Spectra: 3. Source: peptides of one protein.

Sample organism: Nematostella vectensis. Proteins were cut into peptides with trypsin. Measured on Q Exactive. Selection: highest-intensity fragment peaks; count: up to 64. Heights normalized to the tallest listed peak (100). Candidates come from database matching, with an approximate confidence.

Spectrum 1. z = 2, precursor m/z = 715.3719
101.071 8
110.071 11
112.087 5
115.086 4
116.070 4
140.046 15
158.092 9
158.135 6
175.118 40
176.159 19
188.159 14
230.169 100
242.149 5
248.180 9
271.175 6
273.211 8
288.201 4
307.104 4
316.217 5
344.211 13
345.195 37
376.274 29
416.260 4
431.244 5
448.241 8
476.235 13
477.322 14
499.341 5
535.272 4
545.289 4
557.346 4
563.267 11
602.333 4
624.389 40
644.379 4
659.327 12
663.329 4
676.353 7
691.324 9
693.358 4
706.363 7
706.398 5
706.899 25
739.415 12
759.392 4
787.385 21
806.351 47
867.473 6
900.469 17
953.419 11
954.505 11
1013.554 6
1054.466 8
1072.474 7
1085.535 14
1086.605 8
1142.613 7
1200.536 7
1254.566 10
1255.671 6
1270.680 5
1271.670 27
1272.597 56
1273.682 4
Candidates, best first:
1. [TMT6plex]-DMSQDFTK[TMT6plex] (confidence 99%)
Peak annotations: 101.071 (immonium Q), 230.169 (whole tag), 345.195 (b1), 376.274 (y1), 448.241 (a2), 476.235 (b2), 477.322 (y2), 535.272 (a3), 563.267 (b3), 624.389 (y3), 663.329 (a4), 691.324 (b4), 706.363 (parent-H2O 2+), 739.415 (y4), 806.351 (b5), 867.473 (y5), 953.419 (b6), 954.505 (y6), 1054.466 (b7), 1085.535 (y7)

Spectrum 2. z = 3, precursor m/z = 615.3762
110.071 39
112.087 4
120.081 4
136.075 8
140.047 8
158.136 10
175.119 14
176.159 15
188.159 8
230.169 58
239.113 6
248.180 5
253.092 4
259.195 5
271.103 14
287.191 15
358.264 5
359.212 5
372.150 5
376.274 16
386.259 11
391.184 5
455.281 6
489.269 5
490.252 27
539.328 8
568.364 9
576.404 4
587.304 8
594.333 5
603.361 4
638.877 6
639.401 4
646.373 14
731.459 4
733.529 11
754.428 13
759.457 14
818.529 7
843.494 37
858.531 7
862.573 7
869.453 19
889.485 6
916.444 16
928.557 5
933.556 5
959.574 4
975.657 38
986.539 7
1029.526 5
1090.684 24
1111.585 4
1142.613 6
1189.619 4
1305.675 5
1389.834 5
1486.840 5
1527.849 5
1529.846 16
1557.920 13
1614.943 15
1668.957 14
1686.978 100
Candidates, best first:
1. [TMT6plex]-GPALADDIEK[TMT6plex]K[TMT6plex] (confidence 99%)
Peak annotations: 230.169 (whole tag), 259.195 (a1), 287.191 (b1), 358.264 (y1-H2O), 376.274 (y1), 455.281 (b3), 568.364 (b4), 603.361 (y6 2+), 638.877 (y7 2+), 639.401 (b5), 733.529 (y2), 754.428 (b6), 862.573 (y3), 869.453 (b7), 975.657 (y4), 1090.684 (y5), 1111.585 (b9), 1389.834 (y8), 1557.920 (y10)

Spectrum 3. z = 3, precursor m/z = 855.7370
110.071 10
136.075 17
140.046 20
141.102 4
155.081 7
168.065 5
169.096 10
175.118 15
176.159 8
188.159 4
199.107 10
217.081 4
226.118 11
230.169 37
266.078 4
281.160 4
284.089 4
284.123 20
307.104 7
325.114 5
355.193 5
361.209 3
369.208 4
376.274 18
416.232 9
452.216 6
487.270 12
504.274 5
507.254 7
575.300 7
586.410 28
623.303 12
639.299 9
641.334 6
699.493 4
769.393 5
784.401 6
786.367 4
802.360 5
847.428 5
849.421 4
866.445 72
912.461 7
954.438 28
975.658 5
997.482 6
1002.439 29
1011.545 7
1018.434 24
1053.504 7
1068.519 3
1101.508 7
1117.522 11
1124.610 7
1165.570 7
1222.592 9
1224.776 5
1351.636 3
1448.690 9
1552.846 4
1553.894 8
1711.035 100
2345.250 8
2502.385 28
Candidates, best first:
1. [TMT6plex]-M[Oxidation]FDYTDVPEGPAMPGAHSIER (confidence 99%)
Peak annotations: 110.071 (immonium H), 136.075 (immonium Y), 175.118 (y1), 226.118 (internal GPA), 230.169 (whole tag), 284.123 (internal PEG), 504.274 (y4), 575.300 (b3-CH4SO), 639.299 (b3), 641.334 (y5), 769.393 (y7), 802.360 (b4), 849.421 (y8-NH3), 866.445 (y8), 954.438 (b6-CH4SO), 997.482 (y9), 1018.434 (b6), 1053.504 (b7-CH4SO), 1068.519 (y10), 1165.570 (y11), 1222.592 (y12), 1351.636 (y13), 1448.690 (y14)

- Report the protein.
  Nuclear cap-binding protein subunit 1 (NEMVEDRAFT_v1g193215, A7ST09).

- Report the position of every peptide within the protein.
  MFDYTDVPEGPAMPGAHSIER (292-312), DMSQDFTK (633-640), GPALADDIEKK (692-702).

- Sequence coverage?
  The coverage comes to 40 of 804 residues, or 5%.